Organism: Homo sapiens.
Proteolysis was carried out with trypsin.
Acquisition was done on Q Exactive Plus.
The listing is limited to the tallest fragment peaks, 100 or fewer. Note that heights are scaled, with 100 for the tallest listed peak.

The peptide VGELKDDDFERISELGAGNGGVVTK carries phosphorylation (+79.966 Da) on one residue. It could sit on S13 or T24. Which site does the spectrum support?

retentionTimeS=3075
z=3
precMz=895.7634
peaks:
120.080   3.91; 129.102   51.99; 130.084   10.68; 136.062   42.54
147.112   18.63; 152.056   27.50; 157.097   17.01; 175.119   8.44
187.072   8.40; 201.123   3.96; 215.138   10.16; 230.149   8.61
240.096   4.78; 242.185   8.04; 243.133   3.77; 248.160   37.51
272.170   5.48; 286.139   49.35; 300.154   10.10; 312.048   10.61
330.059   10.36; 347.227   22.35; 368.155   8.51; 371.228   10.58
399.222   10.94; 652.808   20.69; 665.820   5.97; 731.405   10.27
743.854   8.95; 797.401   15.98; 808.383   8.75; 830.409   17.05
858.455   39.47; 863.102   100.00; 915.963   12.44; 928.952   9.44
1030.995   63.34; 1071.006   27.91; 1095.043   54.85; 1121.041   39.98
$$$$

The location is S13: VGELKDDDFERIS(ph)ELGAGNGGVVTK. The evidence from y2 at 248.160, y3 at 347.227 and y8 at 731.405 fits S13 and not T24.

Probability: 99%
Ions assigned:
- 120.08: immonium F
- 129.10: a2
- 130.08: y1-NH3
- 147.11: y1
- 157.10: b2
- 187.07: int. GE
- 201.12: int. VT
- 215.14: y4-NH3²⁺
- 230.15: y2-H2O
- 242.19: int. LK
- 243.13: int. EL
- 248.16: y2
- 286.14: b3
- 300.15: int. GEL
- 347.23: y3
- 371.23: a4
- 399.22: b4
- 652.81: b11²⁺
- 731.41: y8
- 743.85: b13-H3PO4²⁺
- 808.38: b14-H3PO4²⁺
- 858.46: y17-H3PO4²⁺
- 863.10: prec-H3PO4³⁺
- 915.96: y18-H3PO4²⁺
- 928.95: b17-H3PO4²⁺
- 1031.00: y20-H3PO4²⁺
- 1095.04: y21-H3PO4²⁺
- 1121.04: b22-H3PO4²⁺